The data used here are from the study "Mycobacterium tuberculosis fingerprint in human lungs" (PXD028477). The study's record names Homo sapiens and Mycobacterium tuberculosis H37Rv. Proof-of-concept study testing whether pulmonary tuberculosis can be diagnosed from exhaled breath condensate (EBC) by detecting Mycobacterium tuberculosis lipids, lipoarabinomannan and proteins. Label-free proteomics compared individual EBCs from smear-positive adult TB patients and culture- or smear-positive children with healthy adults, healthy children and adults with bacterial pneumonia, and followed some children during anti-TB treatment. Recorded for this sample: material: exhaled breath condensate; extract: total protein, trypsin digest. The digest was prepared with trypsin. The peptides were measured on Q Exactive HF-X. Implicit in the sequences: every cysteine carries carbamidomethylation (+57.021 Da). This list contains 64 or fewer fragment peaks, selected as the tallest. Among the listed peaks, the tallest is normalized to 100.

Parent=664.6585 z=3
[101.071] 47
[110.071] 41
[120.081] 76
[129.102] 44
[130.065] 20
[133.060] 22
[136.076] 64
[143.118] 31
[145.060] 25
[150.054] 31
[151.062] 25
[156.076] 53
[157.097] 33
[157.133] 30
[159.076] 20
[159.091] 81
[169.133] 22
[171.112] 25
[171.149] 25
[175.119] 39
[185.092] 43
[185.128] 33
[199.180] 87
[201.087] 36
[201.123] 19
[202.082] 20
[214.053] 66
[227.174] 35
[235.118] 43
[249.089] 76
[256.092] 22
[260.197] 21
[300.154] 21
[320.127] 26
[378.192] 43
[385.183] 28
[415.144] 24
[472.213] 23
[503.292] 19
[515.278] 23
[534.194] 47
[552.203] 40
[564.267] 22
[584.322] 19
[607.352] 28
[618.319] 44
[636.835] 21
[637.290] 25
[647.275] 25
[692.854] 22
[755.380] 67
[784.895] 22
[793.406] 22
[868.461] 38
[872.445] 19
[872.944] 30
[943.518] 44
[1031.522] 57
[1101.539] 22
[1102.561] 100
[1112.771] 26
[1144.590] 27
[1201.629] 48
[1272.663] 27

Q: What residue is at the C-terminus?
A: That is arginine (R).

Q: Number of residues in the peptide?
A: Its length is 19 residues.

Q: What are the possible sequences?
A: TM(+15.99)ASGQQAVAYLHDIASGR (99%)

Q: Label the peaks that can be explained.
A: 175.119 [y1], 503.292 [y5], 618.319 [y6], 755.380 [y7], 378.192 [y7(2+)], 868.461 [y8], 1031.522 [y9], 1102.561 [y10], 1201.629 [y11], 1272.663 [y12], 636.835 [y12(2+)], 793.406 [y15(2+)], 872.445 [y17(2+)], 249.089 [b2], 320.127 [b3], 784.895 [y15-17(2+)], 185.092 [b2-64], 300.154 [internal DIA], 385.183 [internal GQQA], 101.071 [Imm-Q], 110.071 [Imm-H], 136.076 [Imm-Y], 872.944 [y17(2+) iso1]

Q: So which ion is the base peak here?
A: m/z 1102.561 = y10; the last 10 residues (AYLHDIASGR), charge 1+.

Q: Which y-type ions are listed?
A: y1, y5, y6, y7, y8, y9, y10, y11, y12, y15 and y17.

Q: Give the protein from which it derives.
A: Transcriptional regulatory protein EmbR (embR, P9WGJ9, Mycobacterium tuberculosis), residues 281 to 299.